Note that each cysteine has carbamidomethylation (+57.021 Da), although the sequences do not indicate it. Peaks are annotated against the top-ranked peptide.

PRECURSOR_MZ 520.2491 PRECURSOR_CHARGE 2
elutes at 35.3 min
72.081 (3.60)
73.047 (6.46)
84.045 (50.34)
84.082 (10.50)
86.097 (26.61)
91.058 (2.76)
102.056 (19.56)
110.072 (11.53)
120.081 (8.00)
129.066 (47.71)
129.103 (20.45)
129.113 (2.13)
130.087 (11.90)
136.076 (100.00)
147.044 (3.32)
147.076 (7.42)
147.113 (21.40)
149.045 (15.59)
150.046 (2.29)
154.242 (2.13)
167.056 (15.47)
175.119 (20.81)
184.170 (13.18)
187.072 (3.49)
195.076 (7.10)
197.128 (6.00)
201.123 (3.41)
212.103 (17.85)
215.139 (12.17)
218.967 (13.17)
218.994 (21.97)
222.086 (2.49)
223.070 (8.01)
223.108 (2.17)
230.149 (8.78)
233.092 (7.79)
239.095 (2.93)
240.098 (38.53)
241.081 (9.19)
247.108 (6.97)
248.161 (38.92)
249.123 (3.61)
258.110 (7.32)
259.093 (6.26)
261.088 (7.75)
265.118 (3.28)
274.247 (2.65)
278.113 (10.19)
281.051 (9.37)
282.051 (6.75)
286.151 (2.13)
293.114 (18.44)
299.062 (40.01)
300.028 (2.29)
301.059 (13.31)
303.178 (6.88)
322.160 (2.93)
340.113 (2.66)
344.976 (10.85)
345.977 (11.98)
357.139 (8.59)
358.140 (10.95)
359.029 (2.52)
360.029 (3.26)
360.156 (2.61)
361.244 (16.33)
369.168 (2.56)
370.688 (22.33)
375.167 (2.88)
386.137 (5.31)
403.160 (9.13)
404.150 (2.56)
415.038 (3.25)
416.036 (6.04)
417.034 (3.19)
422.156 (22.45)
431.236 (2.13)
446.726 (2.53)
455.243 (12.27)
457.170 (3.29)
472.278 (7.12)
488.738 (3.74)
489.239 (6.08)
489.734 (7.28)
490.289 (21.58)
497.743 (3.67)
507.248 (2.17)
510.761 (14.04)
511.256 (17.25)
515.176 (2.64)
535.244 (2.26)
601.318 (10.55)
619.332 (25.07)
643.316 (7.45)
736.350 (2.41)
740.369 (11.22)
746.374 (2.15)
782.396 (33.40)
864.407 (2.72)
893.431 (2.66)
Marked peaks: 84.05 imm. E-H2O, 84.08 imm. K-NH3, 86.10 imm. L/I, 102.06 a1, 129.10 y1-H2O, 130.09 y1-NH3, 136.08 imm. Y, 147.11 y1, 230.15 y2-H2O, 240.10 b2-H2O, 241.08 b2-NH3, 248.16 y2, 258.11 b2, 361.24 y3, 403.16 b3-H2O, 404.15 b3-NH3, 422.16 internal YEE, 446.73 y7-H2O++, 472.28 y4-H2O, 490.29 y4, 535.24 internal YEEI, 601.32 y5-H2O, 619.33 y5, 782.40 y6, 893.43 y7-NH3
Suggested sequence: EQYEEITK
Assignment confidence: 99%
Formula: C45H70N10O18 | Monoisotopic mass: 1038.4870 Da | Precursor error: -3.2 ppm | Organism: Drosophila melanogaster | Measured neutral mass: 1038.484 Da | Order not shown by the fragments: E1-Q2

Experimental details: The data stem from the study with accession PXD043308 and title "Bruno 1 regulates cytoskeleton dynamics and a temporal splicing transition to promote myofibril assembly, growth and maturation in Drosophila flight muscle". Sample from Drosophila melanogaster. Conditions of this sample: material: flight muscle. Protein digestion was performed with trypsin. Mass spectrometer: Q Exactive HF. Fragmentation method: HCD.